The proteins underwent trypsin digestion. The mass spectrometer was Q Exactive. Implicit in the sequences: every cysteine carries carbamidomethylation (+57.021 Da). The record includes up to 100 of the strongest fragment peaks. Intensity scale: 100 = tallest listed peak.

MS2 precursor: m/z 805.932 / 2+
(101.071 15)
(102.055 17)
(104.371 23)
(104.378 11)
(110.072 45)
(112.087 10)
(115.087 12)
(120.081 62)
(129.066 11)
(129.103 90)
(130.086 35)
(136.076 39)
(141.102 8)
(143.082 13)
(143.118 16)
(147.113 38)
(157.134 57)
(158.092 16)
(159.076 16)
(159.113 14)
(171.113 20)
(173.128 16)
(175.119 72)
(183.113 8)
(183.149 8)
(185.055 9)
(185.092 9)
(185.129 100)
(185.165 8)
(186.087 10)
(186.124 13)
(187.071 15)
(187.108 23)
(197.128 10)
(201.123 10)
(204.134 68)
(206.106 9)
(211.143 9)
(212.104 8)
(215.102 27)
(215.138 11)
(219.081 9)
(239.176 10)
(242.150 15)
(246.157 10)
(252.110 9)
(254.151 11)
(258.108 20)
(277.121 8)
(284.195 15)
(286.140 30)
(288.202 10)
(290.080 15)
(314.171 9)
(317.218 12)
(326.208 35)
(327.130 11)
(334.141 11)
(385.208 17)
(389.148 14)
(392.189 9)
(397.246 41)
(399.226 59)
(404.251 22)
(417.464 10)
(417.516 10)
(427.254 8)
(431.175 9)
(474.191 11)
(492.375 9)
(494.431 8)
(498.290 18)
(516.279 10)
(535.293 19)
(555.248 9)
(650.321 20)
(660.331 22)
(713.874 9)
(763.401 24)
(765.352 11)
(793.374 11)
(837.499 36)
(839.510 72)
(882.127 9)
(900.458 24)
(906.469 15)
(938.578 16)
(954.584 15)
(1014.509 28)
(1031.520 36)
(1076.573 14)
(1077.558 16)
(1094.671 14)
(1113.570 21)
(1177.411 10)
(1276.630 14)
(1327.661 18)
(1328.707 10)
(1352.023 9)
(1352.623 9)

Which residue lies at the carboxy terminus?
Lysine (K)

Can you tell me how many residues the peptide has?
It contains 15 residues.

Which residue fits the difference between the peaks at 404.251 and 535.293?
The spacing of 131.042 matches methionine (M), whose residue mass is 131.040.

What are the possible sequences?
LAVDVVNHLDMSLGK, confident

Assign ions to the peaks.
| m/z | ion |
|---|---|
| 110.072 | H immonium |
| 129.103 | y1-H2O |
| 130.086 | y1-NH3 |
| 147.113 | y1 |
| 157.134 | a2 |
| 185.129 | b2 |
| 186.124 | y2-H2O |
| 187.108 | y2-NH3 |
| 204.134 | y2 |
| 284.195 | b3 |
| 286.140 | int(AVD) |
| 314.171 | int(VDV) |
| 317.218 | y3 |
| 385.208 | int(AVDV) |
| 399.226 | b4 |
| 404.251 | y4 |
| 498.290 | b5 |
| 535.293 | y5 |
| 650.321 | y6 |
| 713.874 | y13 2+ |
| 763.401 | y7 |
| 900.458 | y8 |
| 1014.509 | y9 |
| 1076.573 | b10 |
| 1113.570 | y10 |
| 1276.630 | b12-H2O |
| 1327.661 | y12 |

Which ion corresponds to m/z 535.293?
That peak, m/z 535.293, is y5: the last 5 residues (MSLGK), charge 1+.

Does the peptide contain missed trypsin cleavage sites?
No missed cleavages.